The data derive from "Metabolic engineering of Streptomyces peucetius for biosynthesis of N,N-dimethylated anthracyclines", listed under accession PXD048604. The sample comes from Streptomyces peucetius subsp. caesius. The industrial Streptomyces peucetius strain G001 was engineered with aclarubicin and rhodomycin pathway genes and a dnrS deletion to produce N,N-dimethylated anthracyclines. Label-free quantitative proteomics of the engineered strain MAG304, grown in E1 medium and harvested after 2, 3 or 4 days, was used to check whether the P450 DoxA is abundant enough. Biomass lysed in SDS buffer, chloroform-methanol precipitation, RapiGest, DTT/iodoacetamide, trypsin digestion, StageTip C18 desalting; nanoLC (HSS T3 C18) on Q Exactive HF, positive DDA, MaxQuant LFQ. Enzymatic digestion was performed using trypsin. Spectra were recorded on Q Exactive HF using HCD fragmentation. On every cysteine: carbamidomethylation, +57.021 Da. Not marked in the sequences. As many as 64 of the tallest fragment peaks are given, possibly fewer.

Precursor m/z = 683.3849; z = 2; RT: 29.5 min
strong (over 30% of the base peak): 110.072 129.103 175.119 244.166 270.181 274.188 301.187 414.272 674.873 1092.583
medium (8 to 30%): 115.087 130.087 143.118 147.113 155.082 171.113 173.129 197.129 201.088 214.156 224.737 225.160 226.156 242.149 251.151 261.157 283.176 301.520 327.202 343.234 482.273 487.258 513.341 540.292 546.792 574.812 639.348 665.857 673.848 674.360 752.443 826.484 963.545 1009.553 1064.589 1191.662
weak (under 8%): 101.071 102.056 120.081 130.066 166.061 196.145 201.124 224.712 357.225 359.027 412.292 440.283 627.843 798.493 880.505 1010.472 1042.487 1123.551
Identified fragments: 101.071 is imm(Q); 102.056 is imm(E); 110.072 is imm(H); 173.129 is a2; 175.119 is y1; 201.124 is b2; 274.188 is y2; 357.225 is b3; 482.273 is b8++; 540.292 is y4; 546.792 is b9++; 574.812 is y9-NH3++; 639.348 is y5; 674.873 is p-NH3++; 752.443 is y6; 826.484 is b7; 880.505 is y7; 963.545 is b8; 1009.553 is y8; 1064.589 is a9; 1092.583 is b9; 1191.662 is b10
Putative peptide: SLREQLVHEVR 99%
Molecular formula: C58H100N20O18 | Theoretical neutral mass: 1364.7524 Da | Cleavages seen: 9 of 10 | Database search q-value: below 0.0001 | Protein: glycogen phosphorylase (glgP, A0ABY6IBX1) | Residues: 481-491 | Observed mass: 1364.755 Da | Residues whose order the peaks leave open: S1-L2